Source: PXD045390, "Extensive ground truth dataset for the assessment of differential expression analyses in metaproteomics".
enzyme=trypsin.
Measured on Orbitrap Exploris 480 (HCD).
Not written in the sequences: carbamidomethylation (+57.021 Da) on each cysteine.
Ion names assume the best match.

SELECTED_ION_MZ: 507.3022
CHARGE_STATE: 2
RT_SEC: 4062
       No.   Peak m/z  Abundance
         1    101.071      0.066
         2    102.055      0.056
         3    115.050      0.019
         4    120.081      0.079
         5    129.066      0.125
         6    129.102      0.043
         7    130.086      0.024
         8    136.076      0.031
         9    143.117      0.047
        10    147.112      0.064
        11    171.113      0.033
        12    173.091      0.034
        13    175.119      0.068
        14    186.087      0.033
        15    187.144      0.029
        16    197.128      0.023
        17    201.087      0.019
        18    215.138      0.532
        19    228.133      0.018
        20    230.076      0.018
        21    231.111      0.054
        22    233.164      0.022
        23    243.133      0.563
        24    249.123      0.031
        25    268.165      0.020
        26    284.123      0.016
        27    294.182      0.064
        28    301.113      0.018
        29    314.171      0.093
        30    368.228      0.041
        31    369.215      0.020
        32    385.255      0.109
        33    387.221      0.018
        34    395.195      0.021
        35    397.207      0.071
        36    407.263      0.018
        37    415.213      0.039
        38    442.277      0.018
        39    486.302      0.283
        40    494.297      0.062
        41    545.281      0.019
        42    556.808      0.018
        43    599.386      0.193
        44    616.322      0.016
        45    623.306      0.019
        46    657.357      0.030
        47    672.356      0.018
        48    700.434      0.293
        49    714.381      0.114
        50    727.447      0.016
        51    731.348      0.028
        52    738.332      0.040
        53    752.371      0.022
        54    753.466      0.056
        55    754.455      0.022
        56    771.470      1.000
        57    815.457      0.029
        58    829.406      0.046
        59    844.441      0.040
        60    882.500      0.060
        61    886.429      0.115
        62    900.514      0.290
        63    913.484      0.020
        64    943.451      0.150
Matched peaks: y(7) (771.47), b(2) (243.13), a(2) (215.14), y(6) (700.43), y(8) (900.51), y(4) (486.30), y(5) (599.39), y(3) (385.26), b(3) (314.17), b(4)-H2O (397.21), y(1) (175.12), y(8)-H2O (882.50), y(7)-H2O (753.47), imm. E (102.06), y(3)-NH3 (368.23), AT internal (173.09), EA internal (201.09), ATIT internal (387.22)
Candidates:
* IEATITPIR (prob. 0.99)
Mods: none
Molecular formula: C45H80N12O14
Precursor error: -1.8 ppm
Backbone bonds with an ion: 7 of 8
Observed mass: 1012.590 Da
Order not fixed by the main ion series: P7-I8
Another precursor seems to contribute: AGGDGYSIFK (2+), giving b(2) (129.07), y(1) (147.11), b(3) (186.09), y(2) (294.18), b(4) (301.11), y(3) (407.26), y(4) (494.30), y(5) (657.36), y(6) (714.38), y(7) (829.41), y(8) (886.43), y(9) (943.45)